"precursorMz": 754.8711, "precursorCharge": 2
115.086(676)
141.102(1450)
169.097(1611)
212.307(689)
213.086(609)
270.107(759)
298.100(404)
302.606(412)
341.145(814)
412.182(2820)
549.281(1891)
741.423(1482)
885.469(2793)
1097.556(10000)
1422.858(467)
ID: AGDPAPDGSGPVELAR - 90%
Formula: C63H101N19O24; Monoisotopic mass: 1507.7267 Da; Matched intensity: 90%; Bonds covered: 4 of 15; Measured neutral mass: 1507.728 Da
Assigned peaks: 141.102: internal PA-CO | 169.097: internal PA | 213.086: internal DP | 270.107: internal GDP | 341.145: b4 | 412.182: b5 | 549.281: y11++ | 741.423: y7 | 885.469: y9 | 1097.556: y11

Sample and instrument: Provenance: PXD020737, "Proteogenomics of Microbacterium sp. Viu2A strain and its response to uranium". Taxonomy: Microbacterium sp. The sample was digested using trypsin. Measured on Q Exactive HF.